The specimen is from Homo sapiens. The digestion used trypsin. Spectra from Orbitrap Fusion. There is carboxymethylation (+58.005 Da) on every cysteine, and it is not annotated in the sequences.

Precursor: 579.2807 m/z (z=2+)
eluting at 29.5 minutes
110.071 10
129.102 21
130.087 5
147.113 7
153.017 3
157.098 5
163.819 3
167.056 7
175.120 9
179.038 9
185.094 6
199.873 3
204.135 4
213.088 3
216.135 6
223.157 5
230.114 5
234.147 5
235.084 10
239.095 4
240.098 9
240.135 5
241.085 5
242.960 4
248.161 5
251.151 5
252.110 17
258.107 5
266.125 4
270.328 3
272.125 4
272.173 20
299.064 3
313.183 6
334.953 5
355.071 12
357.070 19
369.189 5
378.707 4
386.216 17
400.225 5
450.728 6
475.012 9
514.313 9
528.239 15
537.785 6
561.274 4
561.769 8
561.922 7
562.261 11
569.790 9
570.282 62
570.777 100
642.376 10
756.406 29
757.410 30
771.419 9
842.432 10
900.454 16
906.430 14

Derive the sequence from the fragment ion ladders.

The 2+ precursor at m/z 579.2807 corresponds to a neutral mass of 1156.547 Da.

y-ion series, C-terminus onward, starting at 19.018 (water plus a proton):
y1 175.120: +156.102 = R
y2 272.173: +97.053 = P
y3 386.216: +114.043 = N
y4 514.313: +128.097 = K
y5 642.376: +128.063 = Q
y6 771.419: +129.043 = E
y7 900.454: +129.035 = E
Delta (MH+ - last y): 257.10 = a gap consistent with A + W, or E + Q

Combined: (257.10 Da)EEQKNPR. These steps give only the mass of each gap.

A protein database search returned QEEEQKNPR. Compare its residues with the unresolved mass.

257.10: QE, 257.101 by calculation
Peptide mass: 1156.547 Da (calculated).

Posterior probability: 0.99
What each peak is: {"175.120": "y1", "230.114": "a2", "240.098": "b2-H2O", "241.085": "b2-NH3", "258.107": "b2", "272.173": "y2", "369.189": "y3-NH3", "386.216": "y3", "450.728": "y7 2+", "514.313": "y4", "570.282": "p-H2O 2+", "570.777": "p-NH3 2+", "642.376": "y5", "771.419": "y6", "900.454": "y7"}